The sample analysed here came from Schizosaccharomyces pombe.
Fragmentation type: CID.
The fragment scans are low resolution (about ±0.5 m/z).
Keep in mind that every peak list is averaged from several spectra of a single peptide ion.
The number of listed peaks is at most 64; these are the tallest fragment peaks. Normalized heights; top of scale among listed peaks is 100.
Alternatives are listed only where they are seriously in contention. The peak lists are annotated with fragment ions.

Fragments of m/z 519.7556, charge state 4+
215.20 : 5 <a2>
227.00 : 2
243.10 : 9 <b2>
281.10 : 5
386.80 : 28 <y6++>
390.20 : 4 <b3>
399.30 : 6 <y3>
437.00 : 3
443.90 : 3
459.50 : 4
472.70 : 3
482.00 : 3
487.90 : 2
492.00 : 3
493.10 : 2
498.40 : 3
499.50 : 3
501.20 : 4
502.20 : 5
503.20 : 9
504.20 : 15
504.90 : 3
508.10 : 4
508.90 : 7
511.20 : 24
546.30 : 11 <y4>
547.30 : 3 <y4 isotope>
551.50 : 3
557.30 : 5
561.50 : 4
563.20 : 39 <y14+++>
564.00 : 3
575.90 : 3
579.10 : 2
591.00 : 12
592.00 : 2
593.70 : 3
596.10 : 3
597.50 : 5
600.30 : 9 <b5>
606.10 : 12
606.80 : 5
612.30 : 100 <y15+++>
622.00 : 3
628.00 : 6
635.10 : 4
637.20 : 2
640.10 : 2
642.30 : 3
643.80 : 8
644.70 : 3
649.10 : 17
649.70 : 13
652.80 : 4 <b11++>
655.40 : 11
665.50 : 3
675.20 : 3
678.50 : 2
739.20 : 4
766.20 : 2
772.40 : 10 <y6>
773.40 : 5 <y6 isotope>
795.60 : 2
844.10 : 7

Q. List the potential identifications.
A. IEM(ox)PLFHAFTTPEFSHR, 0.99

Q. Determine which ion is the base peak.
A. The ion observed at m/z 612.30 is y15+++. It represents the last 15 residues (MPLFHAFTTPEFSHR), charge 3+.